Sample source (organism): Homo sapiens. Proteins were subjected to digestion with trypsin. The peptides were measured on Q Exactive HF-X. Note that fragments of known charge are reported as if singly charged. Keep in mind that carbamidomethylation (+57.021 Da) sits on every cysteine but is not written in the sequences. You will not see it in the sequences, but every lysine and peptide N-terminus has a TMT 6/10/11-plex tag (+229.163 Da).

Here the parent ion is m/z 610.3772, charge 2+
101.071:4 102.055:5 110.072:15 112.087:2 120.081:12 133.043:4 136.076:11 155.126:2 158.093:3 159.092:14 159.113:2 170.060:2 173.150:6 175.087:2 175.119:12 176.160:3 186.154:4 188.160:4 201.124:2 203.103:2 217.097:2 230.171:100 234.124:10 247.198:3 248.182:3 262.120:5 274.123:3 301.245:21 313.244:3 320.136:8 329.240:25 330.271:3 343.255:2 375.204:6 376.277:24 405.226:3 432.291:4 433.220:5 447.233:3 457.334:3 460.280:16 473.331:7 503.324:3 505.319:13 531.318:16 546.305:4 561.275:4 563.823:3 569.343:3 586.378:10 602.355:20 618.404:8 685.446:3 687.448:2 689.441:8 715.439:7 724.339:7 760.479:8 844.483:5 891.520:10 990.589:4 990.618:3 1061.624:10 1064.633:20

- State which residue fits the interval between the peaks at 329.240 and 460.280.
  Gap of 131.040 observed, consistent with residue mass 131.040 for methionine (M).

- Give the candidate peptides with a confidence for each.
  VMAAIEK
Estimated confidence: 0.99

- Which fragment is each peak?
  y1 +K	376.28
y2 +E	505.32
y3 +I	618.40
y4 +A	689.44
y5 +A	760.48
y6 +M	891.52
b1 +V	329.24
b2 +M	460.28
b3 +A	531.32
b4 +A	602.36
b5 +I	715.44
b6 +E	844.48
a1	301.25
a3	503.32
a5	687.45
int. MAA	274.12
immonium E	102.06
tag ion	230.17

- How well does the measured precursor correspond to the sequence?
  The deviation from the calculated m/z of 610.3779 is -1.1 ppm.

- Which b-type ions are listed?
  b1, b2, b3, b4, b5 and b6.